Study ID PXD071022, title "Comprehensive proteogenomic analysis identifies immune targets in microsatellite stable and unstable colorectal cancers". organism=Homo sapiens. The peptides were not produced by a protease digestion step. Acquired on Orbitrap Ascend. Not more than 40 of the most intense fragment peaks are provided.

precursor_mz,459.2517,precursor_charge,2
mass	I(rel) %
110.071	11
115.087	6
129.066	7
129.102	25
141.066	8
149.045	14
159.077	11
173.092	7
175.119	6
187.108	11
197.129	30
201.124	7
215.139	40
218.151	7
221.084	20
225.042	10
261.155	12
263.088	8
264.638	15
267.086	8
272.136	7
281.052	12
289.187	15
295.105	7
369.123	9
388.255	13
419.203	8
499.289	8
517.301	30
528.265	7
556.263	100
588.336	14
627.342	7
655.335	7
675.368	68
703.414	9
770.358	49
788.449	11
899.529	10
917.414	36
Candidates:
1. EISAEVAAK [0.99]
Modifications: none; Calculated monoisotopic mass: 916.4866 Da; Error: +2.5 ppm; Matched intensity: 34%; Backbone bonds with an ion: 7 of 8; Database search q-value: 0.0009; Neutral mass: 916.489 Da
Peaks accounted for:
| m/z | ion |
|---|---|
| 218.151 | y2 +AK |
| 289.187 | y3 +A |
| 388.255 | y4 +V |
| 517.301 | y5 +E |
| 588.336 | y6 +A |
| 675.368 | y7 +S |
| 788.449 | y8 +I |
| 129.102 | y1-H2O |
| 201.124 | y2-NH3 |
| 499.289 | y5-H2O |
| 215.139 | a2 |